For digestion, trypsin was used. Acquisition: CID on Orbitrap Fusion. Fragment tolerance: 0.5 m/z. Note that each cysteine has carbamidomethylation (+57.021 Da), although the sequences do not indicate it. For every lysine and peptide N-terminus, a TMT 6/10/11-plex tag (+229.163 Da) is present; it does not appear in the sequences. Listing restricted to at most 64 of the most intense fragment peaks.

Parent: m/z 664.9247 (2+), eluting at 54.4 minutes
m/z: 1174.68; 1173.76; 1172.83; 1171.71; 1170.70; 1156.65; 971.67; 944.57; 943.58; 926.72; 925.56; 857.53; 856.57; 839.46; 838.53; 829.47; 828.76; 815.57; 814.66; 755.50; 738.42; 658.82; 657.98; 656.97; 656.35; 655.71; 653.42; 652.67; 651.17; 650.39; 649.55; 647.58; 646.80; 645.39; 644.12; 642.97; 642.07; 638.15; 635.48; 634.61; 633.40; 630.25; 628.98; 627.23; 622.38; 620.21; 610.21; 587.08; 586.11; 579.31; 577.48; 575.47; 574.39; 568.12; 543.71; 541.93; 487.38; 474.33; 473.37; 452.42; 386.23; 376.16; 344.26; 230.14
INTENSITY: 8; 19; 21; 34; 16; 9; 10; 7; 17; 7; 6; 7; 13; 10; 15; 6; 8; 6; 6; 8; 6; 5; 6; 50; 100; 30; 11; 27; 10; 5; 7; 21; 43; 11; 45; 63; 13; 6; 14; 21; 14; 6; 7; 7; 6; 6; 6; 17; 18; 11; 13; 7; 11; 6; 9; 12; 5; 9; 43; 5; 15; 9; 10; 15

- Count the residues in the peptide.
  The peptide has 7 residues.

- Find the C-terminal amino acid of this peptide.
  Lysine [K].

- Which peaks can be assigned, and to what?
  376.16 (y1) | 386.23 (b1) | 473.37 (y2) | 474.33 (y2+i) | 574.39 (y3) | 656.35 (parent-H2O²⁺) | 738.42 (b4-NH3) | 755.50 (b4) | 838.53 (b5-H2O) | 839.46 (b5-H2O+i) | 856.57 (b5) | 857.53 (b5+i) | 926.72 (y6-NH3) | 943.58 (y6) | 944.57 (y6+i)

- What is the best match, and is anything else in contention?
  - RQLQTPK, very high

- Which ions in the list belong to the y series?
  y1, y2, y3 and y6.

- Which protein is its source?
  Proliferation marker protein Ki-67 (MKI67, P46013), residues 1209 to 1215.

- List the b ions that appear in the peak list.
  b1, b4 and b5.